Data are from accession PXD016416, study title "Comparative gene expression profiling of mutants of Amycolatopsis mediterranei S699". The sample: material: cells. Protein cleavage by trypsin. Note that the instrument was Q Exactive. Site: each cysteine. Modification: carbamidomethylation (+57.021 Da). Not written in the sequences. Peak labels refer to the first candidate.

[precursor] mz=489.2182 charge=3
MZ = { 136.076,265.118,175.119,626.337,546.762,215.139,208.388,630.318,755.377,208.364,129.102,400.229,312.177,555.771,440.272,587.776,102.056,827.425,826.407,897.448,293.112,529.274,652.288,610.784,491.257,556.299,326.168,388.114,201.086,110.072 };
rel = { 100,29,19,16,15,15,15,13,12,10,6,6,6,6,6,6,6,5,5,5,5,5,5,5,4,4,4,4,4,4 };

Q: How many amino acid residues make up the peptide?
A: Its length is 12 residues.

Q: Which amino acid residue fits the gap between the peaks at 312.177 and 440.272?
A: A difference of 128.095 is observed; it matches lysine (K), residue mass 128.095.

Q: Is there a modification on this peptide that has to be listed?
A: Yes. Modification list: oxidation on M4.

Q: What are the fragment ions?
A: 175.12 (y1), 312.18 (y2), 440.27 (y3), 626.34 (y5), 755.38 (y6), 826.41 (y7), 897.45 (y8), 293.11 (b2), 265.12 (a2), 201.09 (internal AE), 102.06 (Imm-E), 110.07 (Imm-H), 136.08 (Imm-Y)

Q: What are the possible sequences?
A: YEEM[Oxidation]AAEADKHR
Posterior probability: 0.99

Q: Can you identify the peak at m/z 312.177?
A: Peak m/z 312.177 -> y2: the last 2 residues (HR), charge 1+.

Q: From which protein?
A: Energy-dependent translational throttle protein EttA (ettA, A0A9R0P399), residues 291 to 302.

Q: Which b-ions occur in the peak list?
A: b2.